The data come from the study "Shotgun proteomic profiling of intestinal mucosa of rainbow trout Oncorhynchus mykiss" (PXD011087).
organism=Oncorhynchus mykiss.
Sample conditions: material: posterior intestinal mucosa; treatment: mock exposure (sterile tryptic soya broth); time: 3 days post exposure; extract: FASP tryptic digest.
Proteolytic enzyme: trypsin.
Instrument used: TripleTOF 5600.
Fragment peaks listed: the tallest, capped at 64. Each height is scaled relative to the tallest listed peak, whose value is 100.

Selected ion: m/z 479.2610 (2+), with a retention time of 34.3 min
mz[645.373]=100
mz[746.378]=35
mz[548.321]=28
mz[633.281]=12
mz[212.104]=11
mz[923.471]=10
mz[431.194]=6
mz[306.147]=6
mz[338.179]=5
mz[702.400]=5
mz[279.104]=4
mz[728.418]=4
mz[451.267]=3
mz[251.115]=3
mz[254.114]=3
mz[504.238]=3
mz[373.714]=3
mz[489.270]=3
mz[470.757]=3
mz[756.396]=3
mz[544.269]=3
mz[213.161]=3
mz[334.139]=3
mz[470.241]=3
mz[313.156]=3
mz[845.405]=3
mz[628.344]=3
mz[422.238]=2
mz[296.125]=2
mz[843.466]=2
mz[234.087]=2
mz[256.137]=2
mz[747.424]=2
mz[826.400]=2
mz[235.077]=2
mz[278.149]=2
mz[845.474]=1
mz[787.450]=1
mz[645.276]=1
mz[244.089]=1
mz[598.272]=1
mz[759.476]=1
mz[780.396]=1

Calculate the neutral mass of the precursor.
Subtract 1.00728 from the m/z and multiply the result by 2: 956.507 Da.

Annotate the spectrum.
y2+ at 338.179, y3+ at 451.267, y4+ at 548.321, y5+ at 645.373, y6++ at 373.714, y7+ at 843.466, y7++ at 422.238, b2+ at 212.104, b3+ at 313.156, y5-NH3+ at 628.344, y6-H2O+ at 728.418, b3-NH3+ at 296.125, parent-NH3++ at 470.757

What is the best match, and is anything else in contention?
{"NPTPPLYR": "99%"}

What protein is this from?
Large ribosomal subunit protein eL20 (GSONMT00041640001, A0A060YLW6), residues 66 to 73; it is shared, with other genes numbering 3.